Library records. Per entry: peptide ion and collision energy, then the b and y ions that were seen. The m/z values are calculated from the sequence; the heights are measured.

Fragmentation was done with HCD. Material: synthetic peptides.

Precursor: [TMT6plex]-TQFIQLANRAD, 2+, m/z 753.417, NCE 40
134.045 (40) (y1)
205.082 (40) (y2)
331.218 (539) (b1)
361.183 (130) (y3)
459.276 (689) (b2)
475.226 (130) (y4)
546.263 (170) (y5)
606.345 (999) (b3)
651.380 (330) (b9^2)
659.347 (160) (y6)
686.899 (50) (b10^2)
719.429 (619) (b4)
787.406 (190) (y7)
847.488 (679) (b5)
900.490 (170) (y8)
960.572 (180) (b6)
1031.609 (100) (b7)
1047.558 (180) (y9)
1145.652 (70) (b8)
1175.617 (160) (y10)

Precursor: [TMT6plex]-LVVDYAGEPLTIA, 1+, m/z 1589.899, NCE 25
343.254 (30) (b1)
442.323 (50) (b2)
514.324 (80) (y5)
541.391 (80) (b3)
656.418 (250) (b4)
819.481 (150) (b5)
890.518 (250) (b6)
934.488 (10) (y9)
947.540 (100) (b7)
1076.583 (999) (b8)
1173.635 (30) (b9)
1286.719 (140) (b10)
1387.767 (130) (b11)
1500.851 (150) (b12)

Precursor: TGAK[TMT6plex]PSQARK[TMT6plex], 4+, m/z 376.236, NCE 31
159.076 (260) (b2)
230.114 (60) (b3)
294.189 (50) (b4^2)
305.857 (40) (y6^3)
366.240 (20) (y4^2)
376.276 (480) (y1)
409.756 (120) (y5^2)
424.943 (170) (y7^3)
448.622 (180) (y8^3)
458.282 (999) (y6^2)
467.629 (350) (y9^3)

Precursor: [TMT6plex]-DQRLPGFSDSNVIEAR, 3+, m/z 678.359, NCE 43
175.119 (639) (y1)
246.156 (999) (y2)
294.179 (20) (y5^2)
315.182 (390) (b3^2)
345.197 (629) (b1)
371.724 (30) (b4^2)
375.199 (100) (y3)
420.250 (10) (b5^2)
448.761 (50) (b6^2)
473.256 (140) (b2)
488.283 (100) (y4)
522.295 (40) (b7^2)
565.811 (30) (b8^2)
587.351 (140) (y5)
623.325 (270) (b9^2)
629.357 (40) (b3)
646.318 (10) (y12^2)
666.841 (100) (b10^2)
701.394 (50) (y6)
723.862 (330) (b11^2)
742.441 (10) (b4)
773.397 (40) (b12^2)
788.426 (180) (y7)
844.939 (60) (y15^2)
903.453 (40) (y8)
990.485 (60) (y9)
1137.553 (10) (y10)
1194.575 (30) (y11)
1245.642 (10) (b9)
1291.628 (60) (y12)

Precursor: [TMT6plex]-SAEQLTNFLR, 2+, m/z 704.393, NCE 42
175.119 (799) (y1)
288.203 (130) (y2)
317.202 (300) (b1)
388.239 (270) (b2)
435.271 (110) (y3)
517.282 (639) (b3)
549.314 (80) (y4)
645.341 (999) (b4)
650.362 (100) (y5)
758.425 (350) (b5)
763.446 (100) (y6)
859.472 (180) (b6)
891.505 (170) (y7)
973.515 (280) (b7)
1020.547 (80) (y8)
1091.584 (110) (y9)
1120.584 (40) (b8)

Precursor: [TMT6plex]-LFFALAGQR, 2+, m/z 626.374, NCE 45
175.119 (749) (y1)
303.178 (60) (y2)
343.254 (729) (b1)
360.199 (140) (y3)
431.236 (160) (y4)
490.323 (569) (b2)
544.320 (140) (y5)
615.357 (240) (y6)
637.391 (709) (b3)
708.428 (999) (b4)
762.426 (260) (y7)
821.512 (340) (b5)
892.549 (90) (b6)
909.494 (440) (y8)
949.571 (60) (b7)

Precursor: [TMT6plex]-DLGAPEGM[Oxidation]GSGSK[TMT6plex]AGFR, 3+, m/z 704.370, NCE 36
175.119 (390) (y1)
322.187 (30) (y2)
345.197 (450) (b1)
379.209 (50) (y3)
404.256 (70) (y5^2)
447.772 (40) (y6^2)
450.246 (100) (y4)
458.281 (220) (b2)
476.282 (160) (y7^2)
515.303 (320) (b3)
519.798 (90) (y8^2)
548.309 (210) (y9^2)
586.340 (999) (b4)
650.337 (290) (y11^2)
763.385 (220) (y13^2)
798.904 (40) (y14^2)
812.435 (350) (b6)
827.414 (110) (y15^2)
831.432 (60) (b13^2)
869.457 (230) (b7)
883.956 (190) (y16^2)
951.557 (60) (y7)
968.996 (150) (b16^2)
1016.492 (40) (b8)
1095.611 (140) (y9)